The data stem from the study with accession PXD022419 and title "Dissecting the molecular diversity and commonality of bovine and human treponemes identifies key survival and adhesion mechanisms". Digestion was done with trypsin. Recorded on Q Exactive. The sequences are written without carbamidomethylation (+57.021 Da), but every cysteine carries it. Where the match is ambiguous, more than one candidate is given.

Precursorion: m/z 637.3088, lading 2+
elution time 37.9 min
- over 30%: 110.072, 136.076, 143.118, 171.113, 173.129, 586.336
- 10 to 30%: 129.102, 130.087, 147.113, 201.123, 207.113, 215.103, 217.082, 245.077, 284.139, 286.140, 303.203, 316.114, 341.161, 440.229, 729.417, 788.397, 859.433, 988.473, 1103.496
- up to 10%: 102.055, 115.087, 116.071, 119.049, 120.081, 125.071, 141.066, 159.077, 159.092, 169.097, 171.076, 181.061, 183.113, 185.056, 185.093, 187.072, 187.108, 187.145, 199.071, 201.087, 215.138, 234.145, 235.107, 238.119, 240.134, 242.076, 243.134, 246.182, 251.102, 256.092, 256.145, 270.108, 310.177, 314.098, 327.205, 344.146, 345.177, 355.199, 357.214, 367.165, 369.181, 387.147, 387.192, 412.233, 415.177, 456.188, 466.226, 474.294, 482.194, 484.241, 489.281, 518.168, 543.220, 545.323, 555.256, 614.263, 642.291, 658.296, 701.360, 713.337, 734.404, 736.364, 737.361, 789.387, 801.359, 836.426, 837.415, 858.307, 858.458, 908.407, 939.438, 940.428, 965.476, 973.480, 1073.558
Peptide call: AVDEASDPWGVK (confidence 99%)
Modifications: none | Monoisotopic mass: 1272.5986 Da | Intensity explained: 60% | Bonds covered: 10 of 11 | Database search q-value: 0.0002 | Order not shown by the fragments: A1-V2
Labelled peaks: 102.055 [imm(E)], 129.102 [y1-H2O+], 130.087 [y1-NH3+], 141.066 [internal-AS-H2O], 143.118 [a2+], 147.113 [y1+], 159.077 [internal-AS], 159.092 [imm(W)], 171.113 [b2+], 187.108 [internal-VD-CO], 201.087 [internal-EA], 215.103 [internal-VD], 217.082 [internal-DE-CO], 245.077 [internal-DE], 246.182 [y2+], 256.145 [internal-PW-CO], 284.139 [internal-PW], 286.140 [b3+], 303.203 [y3+], 316.114 [internal-DEA], 341.161 [internal-PWG], 344.146 [internal-VDE], 415.177 [b4+], 440.229 [internal-PWGV], 456.188 [internal-DPWG], 489.281 [y4+], 586.336 [y5+], 701.360 [y6+], 788.397 [y7+], 859.433 [y8+], 988.473 [y9+], 1103.496 [y10+]
Probably mixed in: SLVDEPSAVEVK (2+), giving 201.123 [b2+], 474.294 [y4+], 729.417 [y7+], 858.458 [y8+], 973.480 [y9+]